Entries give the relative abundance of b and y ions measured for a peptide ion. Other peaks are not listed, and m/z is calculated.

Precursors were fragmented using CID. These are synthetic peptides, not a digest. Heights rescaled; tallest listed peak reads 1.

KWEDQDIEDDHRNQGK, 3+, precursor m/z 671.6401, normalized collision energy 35
Peak: 204.134 / 0.008 "y2+"
Peak: 280.129 / 0.003 "b4++"
Peak: 315.182 / 0.041 "b2+"
Peak: 332.193 / 0.005 "y3+"
Peak: 344.158 / 0.004 "b5++"
Peak: 370.202 / 0.300 "y6++"
Peak: 427.715 / 0.072 "y7++"
Peak: 444.224 / 0.028 "b3+"
Peak: 446.236 / 0.018 "y4+"
Peak: 458.214 / 0.004 "b7++"
Peak: 485.228 / 0.044 "y8++"
Peak: 522.735 / 0.052 "b8++"
Peak: 549.750 / 0.019 "y9++"
Peak: 559.251 / 0.094 "b4+"
Peak: 580.249 / 0.004 "b9++"
Peak: 602.337 / 0.032 "y5+"
Peak: 606.292 / 0.251 "y10++"
Peak: 687.310 / 0.005 "b5+"
Peak: 727.835 / 0.167 "y12++"
Peak: 739.396 / 0.080 "y6+"
Peak: 784.342 / 0.029 "b12++"
Peak: 785.348 / 0.145 "y13++"
Peak: 802.337 / 0.120 "b6+"
Peak: 841.364 / 0.191 "b13++"
Peak: 849.869 / 0.223 "y14++"
Peak: 854.423 / 0.032 "y7+"
Peak: 905.393 / 0.051 "b14++"
Peak: 915.421 / 0.007 "b7+"
Peak: 933.904 / 0.374 "b15++"
Peak: 942.909 / 1.000 "y15++"
Peak: 969.450 / 0.025 "y8+"
Peak: 1044.463 / 0.036 "b8+"
Peak: 1098.492 / 0.016 "y9+"
Peak: 1159.490 / 0.041 "b9+"
Peak: 1211.576 / 0.011 "y10+"
Peak: 1274.517 / 0.084 "b10+"
Peak: 1326.603 / 0.002 "y11+"
Peak: 1411.576 / 0.001 "b11+"

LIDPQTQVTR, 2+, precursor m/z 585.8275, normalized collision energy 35
Peak: 175.119 / 0.011 "y1+"
Peak: 227.175 / 0.175 "b2+"
Peak: 276.167 / 0.049 "y2+"
Peak: 342.202 / 0.327 "b3+"
Peak: 366.704 / 0.019 "y6++"
Peak: 375.235 / 0.057 "y3+"
Peak: 415.230 / 0.575 "y7++"
Peak: 439.255 / 0.022 "b4+"
Peak: 472.743 / 0.695 "y8++"
Peak: 503.294 / 0.052 "y4+"
Peak: 529.285 / 0.056 "y9++"
Peak: 567.314 / 0.171 "b5+"
Peak: 604.341 / 0.105 "y5+"
Peak: 668.361 / 0.042 "b6+"
Peak: 732.400 / 0.034 "y6+"
Peak: 796.420 / 0.029 "b7+"
Peak: 829.453 / 0.956 "y7+"
Peak: 895.488 / 0.056 "b8+"
Peak: 944.480 / 1.000 "y8+"
Peak: 996.536 / 0.032 "b9+"
Peak: 1057.564 / 0.014 "y9+"

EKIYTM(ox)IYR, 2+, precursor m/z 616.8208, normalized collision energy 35
Peak: 175.119 / 0.013 "y1+"
Peak: 258.145 / 0.098 "b2+"
Peak: 318.174 / 0.002 "b5++"
Peak: 338.182 / 0.105 "y2+"
Peak: 350.178 / 0.001 "y5++"
Peak: 371.229 / 0.345 "b3+"
Peak: 431.710 / 0.004 "y6++"
Peak: 448.233 / 0.001 "b7++"
Peak: 451.266 / 0.078 "y3+"
Peak: 488.252 / 0.076 "y7++"
Peak: 529.765 / 0.002 "b8++"
Peak: 534.292 / 0.112 "b4+"
Peak: 552.299 / 0.292 "y8++"
Peak: 598.302 / 0.295 "y4+"
Peak: 635.340 / 0.066 "b5+"
Peak: 699.349 / 0.372 "y5+"
Peak: 782.375 / 0.012 "b6+"
Peak: 862.413 / 1.000 "y6+"
Peak: 895.459 / 0.022 "b7+"
Peak: 975.497 / 0.841 "y7+"
Peak: 1058.523 / 0.032 "b8+"
Peak: 1103.592 / 0.002 "y8+"